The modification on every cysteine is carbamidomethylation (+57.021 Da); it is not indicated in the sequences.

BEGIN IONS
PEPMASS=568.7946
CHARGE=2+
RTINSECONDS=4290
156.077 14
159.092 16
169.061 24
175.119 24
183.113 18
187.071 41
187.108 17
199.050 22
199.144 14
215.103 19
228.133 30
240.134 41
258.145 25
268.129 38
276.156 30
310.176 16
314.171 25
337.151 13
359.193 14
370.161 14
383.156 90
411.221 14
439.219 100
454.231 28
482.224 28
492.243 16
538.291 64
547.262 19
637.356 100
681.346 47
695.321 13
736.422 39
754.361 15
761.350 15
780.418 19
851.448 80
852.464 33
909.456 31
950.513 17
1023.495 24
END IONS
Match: EGVDVVVYEK - 0.99
Calculated mass: 1135.5761 Da; Error: -1.3 ppm; Bonds covered: 7 of 9; Species: Aquifex aeolicus
Assigned peaks:
| m/z | ion |
|---|---|
| 169.061 | b_2-H2O |
| 187.071 | b_2 |
| 187.108 | int(VD-CO) |
| 199.144 | int(VV) |
| 215.103 | int(VD) |
| 258.145 | a_3 |
| 268.129 | b_3-H2O |
| 276.156 | y_2 |
| 310.176 | y_5-H2O++ |
| 314.171 | int(VDV) |
| 383.156 | b_4-H2O |
| 439.219 | y_3 |
| 482.224 | b_5-H2O |
| 538.291 | y_4 |
| 637.356 | y_5 |
| 736.422 | y_6 |
| 851.448 | y_7 |
| 950.513 | y_8 |
Apparently also in the isolation window: LNEVLEEYK/2 at m/z 568.80, with b_2 228.133, y_5 681.346, y_6 780.418, y_7 909.456, y_8 1023.495

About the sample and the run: The biological material was derived from Aquifex aeolicus. Experimental condition: strain: VF5; material: cells; medium: SME mineral medium with thiosulfate under H2/CO2; time: late exponential phase; extract: total protein extract (5% SDS), S-Trap digestion. The digesting enzyme was trypsin. The spectra come from Q Exactive, and fragmentation was by HCD.